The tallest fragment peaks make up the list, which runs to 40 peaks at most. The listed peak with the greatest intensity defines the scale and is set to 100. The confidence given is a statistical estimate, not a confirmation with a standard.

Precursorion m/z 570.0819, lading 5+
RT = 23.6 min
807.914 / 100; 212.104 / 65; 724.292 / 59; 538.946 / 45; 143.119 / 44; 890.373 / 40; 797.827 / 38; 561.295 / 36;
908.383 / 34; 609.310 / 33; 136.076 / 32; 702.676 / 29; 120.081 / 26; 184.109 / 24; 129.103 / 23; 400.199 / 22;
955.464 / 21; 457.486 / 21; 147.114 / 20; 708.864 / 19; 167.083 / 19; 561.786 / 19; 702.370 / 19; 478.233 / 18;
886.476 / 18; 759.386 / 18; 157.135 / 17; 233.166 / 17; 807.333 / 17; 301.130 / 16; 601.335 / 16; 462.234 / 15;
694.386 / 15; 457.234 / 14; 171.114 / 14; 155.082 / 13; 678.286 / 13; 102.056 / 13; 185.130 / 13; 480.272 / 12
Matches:
  YHVYDETIPNPTDENVHKGVEVYK (0.99)
Theoretical neutral mass: 2845.3559 Da
Mass error: +6.0 ppm
Intensity explained: 54%
Cleavages seen: 12 of 23
Labelled peaks: 102.056 is immonium E | 129.103 is y1-H2O | 136.076 is immonium Y | 147.114 is y1 | 184.109 is internal PN-CO | 212.104 is internal PN | 301.130 is b2 | 400.199 is b3 | 480.272 is y8²⁺ | 538.946 is y14³⁺ | 609.310 is y16³⁺ | 678.286 is b5 | 694.386 is y6 | 708.864 is y12²⁺ | 759.386 is y13²⁺ | 807.333 is b6 | 807.914 is y14²⁺ | 890.373 is b7-H2O | 908.383 is b7

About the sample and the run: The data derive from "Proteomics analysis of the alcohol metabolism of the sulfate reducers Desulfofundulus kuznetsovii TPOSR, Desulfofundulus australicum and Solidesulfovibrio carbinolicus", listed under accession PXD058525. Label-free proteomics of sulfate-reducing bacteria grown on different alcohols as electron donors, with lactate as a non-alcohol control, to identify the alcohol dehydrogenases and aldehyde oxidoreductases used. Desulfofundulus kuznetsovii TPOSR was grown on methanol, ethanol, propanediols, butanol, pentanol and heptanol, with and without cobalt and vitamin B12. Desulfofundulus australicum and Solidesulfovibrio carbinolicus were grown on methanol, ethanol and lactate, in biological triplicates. Sample conditions: material: cells; genotype: wild type; treatment: electron donor: methanol; dose: 20 mM; medium: sulfate basal medium with cobalt and vitamin B12; time: mid-exponential phase. Peptides were produced with trypsin as the protease. Spectra from Orbitrap Exploris 480, fragmentation method HCD.